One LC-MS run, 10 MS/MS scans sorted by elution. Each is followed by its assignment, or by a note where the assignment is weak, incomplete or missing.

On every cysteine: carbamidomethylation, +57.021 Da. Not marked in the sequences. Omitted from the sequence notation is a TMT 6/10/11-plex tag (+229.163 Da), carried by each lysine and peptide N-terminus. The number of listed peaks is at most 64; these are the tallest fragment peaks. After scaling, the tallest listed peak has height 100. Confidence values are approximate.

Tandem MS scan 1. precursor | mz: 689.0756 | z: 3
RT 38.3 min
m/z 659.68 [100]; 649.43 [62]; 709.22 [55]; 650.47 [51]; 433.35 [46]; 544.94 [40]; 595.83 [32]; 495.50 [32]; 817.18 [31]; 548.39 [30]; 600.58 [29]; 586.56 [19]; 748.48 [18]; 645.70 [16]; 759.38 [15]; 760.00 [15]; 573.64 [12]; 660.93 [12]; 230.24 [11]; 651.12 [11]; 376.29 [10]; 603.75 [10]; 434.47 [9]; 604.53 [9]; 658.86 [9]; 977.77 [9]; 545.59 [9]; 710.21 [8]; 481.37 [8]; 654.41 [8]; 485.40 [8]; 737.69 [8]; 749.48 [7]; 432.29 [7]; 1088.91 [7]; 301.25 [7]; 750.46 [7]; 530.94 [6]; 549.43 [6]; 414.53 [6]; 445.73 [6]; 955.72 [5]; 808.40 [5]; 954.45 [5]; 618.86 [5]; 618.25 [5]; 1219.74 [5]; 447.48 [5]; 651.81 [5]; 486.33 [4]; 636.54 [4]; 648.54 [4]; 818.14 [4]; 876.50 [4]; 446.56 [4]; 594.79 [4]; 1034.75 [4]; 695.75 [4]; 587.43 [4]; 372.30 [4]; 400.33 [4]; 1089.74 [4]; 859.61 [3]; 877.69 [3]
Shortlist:
* KESSVVTQVTN(deam)GK	0.99
Interpreted peaks: 659.68 -> b8^2+, 649.43 -> y4, 709.22 -> b9^2+, 433.35 -> y2, 544.94 -> b6^2+, 595.83 -> b7^2+, 495.50 -> b5^2+, 817.18 -> b11^2+, 548.39 -> y3, 586.56 -> b7-H2O^2+, 748.48 -> y5, 759.38 -> b10^2+, 376.29 -> y1, 434.47 -> y2 iso1, 749.48 -> y5 iso1, 549.43 -> y3 iso1, 876.50 -> y6

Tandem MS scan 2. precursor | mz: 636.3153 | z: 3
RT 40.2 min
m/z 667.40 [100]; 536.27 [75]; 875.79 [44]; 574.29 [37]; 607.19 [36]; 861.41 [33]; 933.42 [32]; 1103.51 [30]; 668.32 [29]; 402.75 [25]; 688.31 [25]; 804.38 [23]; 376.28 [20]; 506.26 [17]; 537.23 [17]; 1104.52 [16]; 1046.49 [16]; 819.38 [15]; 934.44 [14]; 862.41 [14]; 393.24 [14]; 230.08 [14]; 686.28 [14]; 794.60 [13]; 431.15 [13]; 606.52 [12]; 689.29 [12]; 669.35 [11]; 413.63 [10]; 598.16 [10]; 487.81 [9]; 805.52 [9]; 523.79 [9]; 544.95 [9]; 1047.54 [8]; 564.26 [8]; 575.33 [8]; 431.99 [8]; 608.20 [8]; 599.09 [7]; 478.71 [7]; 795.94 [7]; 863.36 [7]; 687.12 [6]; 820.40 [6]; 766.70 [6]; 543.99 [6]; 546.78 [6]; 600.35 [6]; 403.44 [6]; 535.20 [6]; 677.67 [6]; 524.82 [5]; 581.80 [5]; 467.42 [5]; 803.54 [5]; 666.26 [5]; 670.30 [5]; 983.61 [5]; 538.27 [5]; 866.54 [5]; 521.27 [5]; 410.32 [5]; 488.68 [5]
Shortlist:
* ASADGGMNIGHMCK	0.99
Interpreted peaks: 667.40 -> y3 or y10^2+, 536.27 -> y2, 574.29 -> b4, 861.41 -> y5, 933.42 -> b8, 1103.51 -> b10, 402.75 -> y4^2+, 688.31 -> b6, 804.38 -> y4, 376.28 -> y1, 537.23 -> y2 iso1, 1104.52 -> b10 iso1, 1046.49 -> b9, 819.38 -> b7, 934.44 -> b8 iso1, 862.41 -> y5 iso1, 686.28 -> b12^2+, 431.15 -> y5^2+ or a3, 689.29 -> b6 iso1, 487.81 -> y6^2+, 805.52 -> y4 iso1, 523.79 -> b9^2+, 544.95 -> y7^2+, 1047.54 -> b9 iso1, 575.33 -> b4 iso1, 820.40 -> b7 iso1, 467.42 -> b8^2+, 410.32 -> b7^2+

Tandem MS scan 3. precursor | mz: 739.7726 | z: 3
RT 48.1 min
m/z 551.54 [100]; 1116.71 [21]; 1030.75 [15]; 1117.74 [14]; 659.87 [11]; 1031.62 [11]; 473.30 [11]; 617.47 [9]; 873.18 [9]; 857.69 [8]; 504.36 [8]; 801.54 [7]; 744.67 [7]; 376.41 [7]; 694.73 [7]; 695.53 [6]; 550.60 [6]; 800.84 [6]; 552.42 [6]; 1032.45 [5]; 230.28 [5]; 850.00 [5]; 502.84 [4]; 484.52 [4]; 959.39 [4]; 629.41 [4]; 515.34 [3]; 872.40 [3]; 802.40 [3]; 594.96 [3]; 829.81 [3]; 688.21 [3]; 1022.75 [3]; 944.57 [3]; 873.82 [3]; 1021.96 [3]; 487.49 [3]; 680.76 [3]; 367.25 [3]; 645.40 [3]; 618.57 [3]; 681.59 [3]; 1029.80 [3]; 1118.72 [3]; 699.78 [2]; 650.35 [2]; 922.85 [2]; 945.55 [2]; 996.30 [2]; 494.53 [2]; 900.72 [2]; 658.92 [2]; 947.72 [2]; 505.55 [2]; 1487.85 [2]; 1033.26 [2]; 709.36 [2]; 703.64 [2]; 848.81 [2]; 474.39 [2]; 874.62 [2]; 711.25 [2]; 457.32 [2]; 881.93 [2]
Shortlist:
* AGDKVGN(deam)SEAVLLQK	0.85
Interpreted peaks: 551.54 -> b7^2+, 1116.71 -> y8, 1117.74 -> y8 iso1, 473.30 -> b3, 617.47 -> y3, 873.18 -> y12^2+, 857.69 -> b13^2+, 504.36 -> y2, 744.67 -> b11^2+, 376.41 -> y1, 515.34 -> y7^2+, 594.96 -> b8^2+, 618.57 -> y3 iso1, 1029.80 -> y7, 650.35 -> b9-H2O^2+, 900.72 -> y6, 505.55 -> y2 iso1, 1487.85 -> b11, 474.39 -> b3 iso1

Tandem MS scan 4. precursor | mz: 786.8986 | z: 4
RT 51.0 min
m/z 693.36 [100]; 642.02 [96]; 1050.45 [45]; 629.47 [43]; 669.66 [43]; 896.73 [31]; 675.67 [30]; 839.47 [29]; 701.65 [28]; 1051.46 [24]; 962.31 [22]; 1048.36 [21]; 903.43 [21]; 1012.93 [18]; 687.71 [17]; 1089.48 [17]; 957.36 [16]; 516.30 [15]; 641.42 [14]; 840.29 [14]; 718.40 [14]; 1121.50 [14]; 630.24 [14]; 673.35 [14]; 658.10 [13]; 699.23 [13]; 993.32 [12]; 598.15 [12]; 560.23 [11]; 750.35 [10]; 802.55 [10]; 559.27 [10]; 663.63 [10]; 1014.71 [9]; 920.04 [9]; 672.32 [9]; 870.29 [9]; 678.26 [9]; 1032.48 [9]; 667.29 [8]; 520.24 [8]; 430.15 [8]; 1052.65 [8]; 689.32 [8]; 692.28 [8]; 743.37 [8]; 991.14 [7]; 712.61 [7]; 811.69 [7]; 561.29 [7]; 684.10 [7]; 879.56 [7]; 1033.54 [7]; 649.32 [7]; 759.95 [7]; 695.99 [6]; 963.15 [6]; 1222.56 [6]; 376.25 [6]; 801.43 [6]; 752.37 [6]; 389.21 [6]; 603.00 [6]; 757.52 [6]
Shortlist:
* AAAATGEVKGSYLNMTAGNN(deam)DEMITR	0.65
* AAAATGEVKGSYLNMTAGN(deam)NDEMITR	0.30
Interpreted peaks, taking the likeliest candidate: 1050.45 -> y9, 629.47 -> b9^2+, 896.73 -> b14^2+, 839.47 -> b13^2+, 701.65 -> b11^2+, 1051.46 -> y9 iso1, 962.31 -> b15^2+, 1048.36 -> b17^2+, 1012.93 -> b16^2+, 1121.50 -> y10, 658.10 -> b10^2+, 993.32 -> y8, 672.32 -> b6, 1032.48 -> y9-H2O, 520.24 -> y4, 879.56 -> y7, 1033.54 -> y9-H2O iso1, 649.32 -> y5, 1222.56 -> y11, 801.43 -> b7, 389.21 -> y3

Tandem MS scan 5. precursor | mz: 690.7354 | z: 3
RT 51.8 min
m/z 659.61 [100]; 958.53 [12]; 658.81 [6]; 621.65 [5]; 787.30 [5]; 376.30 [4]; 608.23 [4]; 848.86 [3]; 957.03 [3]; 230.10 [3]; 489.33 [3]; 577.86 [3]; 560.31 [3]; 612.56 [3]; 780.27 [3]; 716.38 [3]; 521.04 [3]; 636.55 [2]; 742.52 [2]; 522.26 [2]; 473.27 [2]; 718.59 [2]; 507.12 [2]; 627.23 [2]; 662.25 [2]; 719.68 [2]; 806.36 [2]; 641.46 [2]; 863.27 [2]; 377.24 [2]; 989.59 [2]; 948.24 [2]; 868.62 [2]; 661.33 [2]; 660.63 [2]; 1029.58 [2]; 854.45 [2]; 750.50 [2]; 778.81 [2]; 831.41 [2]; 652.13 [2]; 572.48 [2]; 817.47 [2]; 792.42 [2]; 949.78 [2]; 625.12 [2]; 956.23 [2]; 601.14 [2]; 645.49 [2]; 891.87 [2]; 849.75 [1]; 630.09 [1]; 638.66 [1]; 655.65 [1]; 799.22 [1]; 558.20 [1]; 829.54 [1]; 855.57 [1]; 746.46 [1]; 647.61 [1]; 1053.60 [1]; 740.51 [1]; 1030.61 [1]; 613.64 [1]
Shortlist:
* M(ox)SGHVIAAAEAAARLK	0.30
* DGKAPILVCALGGSPR isolated at M+1	0.25
Interpreted peaks, taking the likeliest candidate: 787.30 -> y5, 376.30 -> y1, 489.33 -> y2, 716.38 -> y4

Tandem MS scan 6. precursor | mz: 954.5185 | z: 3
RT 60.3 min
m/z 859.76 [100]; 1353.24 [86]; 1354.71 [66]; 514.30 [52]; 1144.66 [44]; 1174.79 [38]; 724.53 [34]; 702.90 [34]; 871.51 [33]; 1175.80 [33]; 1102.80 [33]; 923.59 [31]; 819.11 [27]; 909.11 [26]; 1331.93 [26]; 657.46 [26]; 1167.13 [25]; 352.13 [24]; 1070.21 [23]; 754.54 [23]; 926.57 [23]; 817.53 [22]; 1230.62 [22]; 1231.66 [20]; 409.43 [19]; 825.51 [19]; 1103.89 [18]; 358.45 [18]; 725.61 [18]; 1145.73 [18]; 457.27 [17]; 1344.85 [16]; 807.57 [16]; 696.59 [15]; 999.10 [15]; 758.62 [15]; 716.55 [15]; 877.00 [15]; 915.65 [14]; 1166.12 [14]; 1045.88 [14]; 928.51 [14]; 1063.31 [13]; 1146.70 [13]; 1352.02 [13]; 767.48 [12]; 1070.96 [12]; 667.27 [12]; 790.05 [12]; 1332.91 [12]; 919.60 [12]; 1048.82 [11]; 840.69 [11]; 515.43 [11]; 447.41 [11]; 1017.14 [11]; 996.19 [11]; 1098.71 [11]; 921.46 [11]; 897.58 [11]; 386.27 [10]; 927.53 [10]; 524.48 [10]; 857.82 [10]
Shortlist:
* GVQPLFGTN(deam)GETVTQGIDDLGKR	0.98
Interpreted peaks: 859.76 -> y14^2+, 514.30 -> b3, 1144.66 -> b9, 1174.79 -> y20^2+, 724.53 -> b5, 871.51 -> b6, 1102.80 -> y8, 909.11 -> b16^2+, 1331.93 -> y10, 817.53 -> y5, 1230.62 -> y9, 1231.66 -> y9 iso1, 409.43 -> y5^2+, 1103.89 -> y8 iso1, 725.61 -> b5 iso1, 1145.73 -> b9 iso1, 807.57 -> b14-H2O^2+, 928.51 -> b7, 1332.91 -> y10 iso1, 515.43 -> b3 iso1, 996.19 -> y17^2+, 386.27 -> b2

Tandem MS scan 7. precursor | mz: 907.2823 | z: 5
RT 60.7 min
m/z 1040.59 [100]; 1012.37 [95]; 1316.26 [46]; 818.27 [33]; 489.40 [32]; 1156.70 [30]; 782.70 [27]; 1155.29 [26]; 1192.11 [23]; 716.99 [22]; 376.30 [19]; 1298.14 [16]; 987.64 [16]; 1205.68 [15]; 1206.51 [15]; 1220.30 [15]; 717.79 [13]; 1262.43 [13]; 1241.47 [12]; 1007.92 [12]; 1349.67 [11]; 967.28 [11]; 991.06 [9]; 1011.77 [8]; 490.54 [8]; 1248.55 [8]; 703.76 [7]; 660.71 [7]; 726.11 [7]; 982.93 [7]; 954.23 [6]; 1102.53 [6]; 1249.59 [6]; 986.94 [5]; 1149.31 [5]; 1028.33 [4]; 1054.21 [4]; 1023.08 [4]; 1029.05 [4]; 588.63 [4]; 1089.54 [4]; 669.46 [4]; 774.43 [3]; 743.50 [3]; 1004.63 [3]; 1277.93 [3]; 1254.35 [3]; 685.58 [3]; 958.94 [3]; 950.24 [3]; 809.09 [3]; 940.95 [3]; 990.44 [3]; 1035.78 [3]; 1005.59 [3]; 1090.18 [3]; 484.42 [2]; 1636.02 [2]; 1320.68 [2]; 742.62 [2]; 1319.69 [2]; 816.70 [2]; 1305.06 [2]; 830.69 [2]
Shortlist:
* EGVDLSGGEYTLLAPANSAFDKHNN(deam)EVGTPITADVLK isolated at M+1	0.35
* EGVDLSGGEYTLLAPANSAFDKHN(deam)NEVGTPITADVLK isolated at M+1	0.35
* EGVDLSGGEYTLLAPAN(deam)SAFDKHNNEVGTPITADVLK isolated at M+1	0.15
Interpreted peaks, taking the likeliest candidate: 818.27 -> b14^2+, 489.40 -> y2, 782.70 -> b13^2+, 376.30 -> y1, 1220.30 -> y18-H2O^2+, 490.54 -> y2 iso1, 1102.53 -> b20-H2O^2+, 1029.05 -> b19-H2O^2+, 774.43 -> y5, 743.50 -> b5, 685.58 -> y4-H2O, 990.44 -> y24^3+, 1319.69 -> b11-H2O

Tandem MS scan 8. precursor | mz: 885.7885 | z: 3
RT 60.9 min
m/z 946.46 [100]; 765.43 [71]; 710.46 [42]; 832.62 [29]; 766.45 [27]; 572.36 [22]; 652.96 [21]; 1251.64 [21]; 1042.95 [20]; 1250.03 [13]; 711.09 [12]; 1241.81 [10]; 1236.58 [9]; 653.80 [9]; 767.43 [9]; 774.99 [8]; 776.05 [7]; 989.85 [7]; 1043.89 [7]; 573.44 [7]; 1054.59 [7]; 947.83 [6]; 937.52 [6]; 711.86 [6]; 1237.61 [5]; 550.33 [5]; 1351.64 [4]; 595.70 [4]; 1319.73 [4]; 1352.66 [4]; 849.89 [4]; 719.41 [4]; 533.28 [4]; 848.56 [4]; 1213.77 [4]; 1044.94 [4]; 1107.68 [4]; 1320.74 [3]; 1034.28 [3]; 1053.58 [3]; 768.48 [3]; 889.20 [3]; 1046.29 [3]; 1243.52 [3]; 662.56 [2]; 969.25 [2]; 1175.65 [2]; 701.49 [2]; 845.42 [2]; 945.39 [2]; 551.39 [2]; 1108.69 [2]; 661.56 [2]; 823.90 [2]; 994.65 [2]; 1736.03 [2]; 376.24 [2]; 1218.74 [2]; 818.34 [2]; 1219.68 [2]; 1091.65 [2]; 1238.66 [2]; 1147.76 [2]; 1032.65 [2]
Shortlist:
* GGLDFLKDDENIN(deam)SQPFMR	0.75
* GGLDFLKDDEN(deam)INSQPFMR	0.15
Interpreted peaks, taking the likeliest candidate: 946.46 -> b13^2+, 765.43 -> y6, 710.46 -> b9^2+, 766.45 -> y6 iso1, 572.36 -> b4, 652.96 -> b8^2+, 1042.95 -> y15^2+, 1236.58 -> y10, 774.99 -> b10^2+, 989.85 -> b14^2+, 573.44 -> b4 iso1, 1237.61 -> y10 iso1, 550.33 -> y4, 1351.64 -> y11, 1352.66 -> y11 iso1, 719.41 -> b5, 533.28 -> y4-NH3, 1107.68 -> y9, 1053.58 -> b15^2+, 969.25 -> y14^2+, 1175.65 -> b17^2+, 551.39 -> y4 iso1, 1108.69 -> y9 iso1

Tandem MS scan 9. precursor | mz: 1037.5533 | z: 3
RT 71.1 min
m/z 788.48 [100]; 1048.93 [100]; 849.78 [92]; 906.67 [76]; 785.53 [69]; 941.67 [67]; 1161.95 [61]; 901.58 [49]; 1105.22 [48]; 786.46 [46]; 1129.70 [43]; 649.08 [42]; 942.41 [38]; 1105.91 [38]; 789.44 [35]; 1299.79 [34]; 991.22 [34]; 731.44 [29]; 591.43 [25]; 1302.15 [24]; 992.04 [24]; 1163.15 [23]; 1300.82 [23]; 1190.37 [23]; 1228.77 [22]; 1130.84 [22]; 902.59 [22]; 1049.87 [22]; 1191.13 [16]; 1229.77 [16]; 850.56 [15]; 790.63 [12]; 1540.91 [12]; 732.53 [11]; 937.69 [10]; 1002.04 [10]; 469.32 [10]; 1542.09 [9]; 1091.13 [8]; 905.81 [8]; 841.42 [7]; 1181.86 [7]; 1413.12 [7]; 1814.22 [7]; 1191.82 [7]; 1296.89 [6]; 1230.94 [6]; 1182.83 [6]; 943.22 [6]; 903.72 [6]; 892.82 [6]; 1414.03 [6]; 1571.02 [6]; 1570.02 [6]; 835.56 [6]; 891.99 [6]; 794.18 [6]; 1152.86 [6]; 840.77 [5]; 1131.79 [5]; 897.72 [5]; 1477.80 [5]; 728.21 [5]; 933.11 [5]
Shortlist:
* LIRPLDEDDSADQ(deam)IAVDILGPTTLSGR	0.85
Interpreted peaks: 788.48 -> y8, 1048.93 -> b17^2+, 849.78 -> b13^2+, 906.67 -> b14^2+, 785.53 -> b12^2+, 1161.95 -> b19^2+, 901.58 -> y9, 1129.70 -> y11, 649.08 -> b9^2+, 942.41 -> b15^2+, 1105.91 -> b18^2+, 789.44 -> y8 iso1, 1299.79 -> y13, 731.44 -> y7, 591.43 -> b8^2+, 1300.82 -> y13 iso1, 1228.77 -> y12, 1130.84 -> y11 iso1, 902.59 -> y9 iso1, 1229.77 -> y12 iso1, 732.53 -> y7 iso1, 937.69 -> b6, 469.32 -> b6^2+, 1296.89 -> b9, 1571.02 -> b12 iso1, 1570.02 -> b12, 897.72 -> b14-H2O^2+, 728.21 -> b11^2+, 933.11 -> b15-H2O^2+

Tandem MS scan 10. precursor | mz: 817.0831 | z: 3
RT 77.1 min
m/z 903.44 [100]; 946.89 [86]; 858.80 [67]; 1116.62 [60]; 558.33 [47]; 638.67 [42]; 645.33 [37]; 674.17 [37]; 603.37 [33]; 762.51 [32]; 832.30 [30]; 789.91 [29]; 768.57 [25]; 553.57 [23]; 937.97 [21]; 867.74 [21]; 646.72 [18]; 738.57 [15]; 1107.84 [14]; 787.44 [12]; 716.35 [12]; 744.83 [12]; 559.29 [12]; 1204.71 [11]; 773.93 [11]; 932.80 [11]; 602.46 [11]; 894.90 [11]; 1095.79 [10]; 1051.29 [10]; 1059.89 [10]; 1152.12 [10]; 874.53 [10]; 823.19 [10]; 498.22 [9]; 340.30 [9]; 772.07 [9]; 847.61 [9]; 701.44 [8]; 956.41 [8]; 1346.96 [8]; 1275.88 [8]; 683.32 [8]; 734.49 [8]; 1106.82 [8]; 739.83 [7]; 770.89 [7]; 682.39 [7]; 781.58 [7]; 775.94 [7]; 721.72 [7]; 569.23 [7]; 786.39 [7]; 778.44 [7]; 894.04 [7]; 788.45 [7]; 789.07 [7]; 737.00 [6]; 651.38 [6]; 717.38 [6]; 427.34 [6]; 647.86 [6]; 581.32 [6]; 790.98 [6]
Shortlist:
* FLPFIEQ(deam)VAADNSAASPEIAE	0.85
Interpreted peaks: 903.44 -> b15^2+, 946.89 -> b16^2+, 558.33 -> y5, 645.33 -> y6, 674.17 -> b10^2+, 832.30 -> b13^2+, 553.57 -> b7^2+, 867.74 -> b14^2+, 787.44 -> y8, 716.35 -> y7, 559.29 -> y5 iso1, 1204.71 -> b8, 1059.89 -> b18^2+, 874.53 -> y9, 823.19 -> b13-H2O^2+, 847.61 -> b5, 1275.88 -> b9, 734.49 -> b4, 894.04 -> b15-H2O^2+, 717.38 -> y7 iso1

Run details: Sample from Pelagomonas calceolata. Sample conditions: strain: CCMP1756; material: cells; medium: Aquil synthetic seawater; mixed conditions: iron replete, deplete and resupply at high and low light, day and night, plus pooled reference; fraction: 9. Protease: trypsin. Data were collected with CID fragmentation on LTQ Orbitrap Velos. MS2 resolution: low (0.5 m/z tolerance).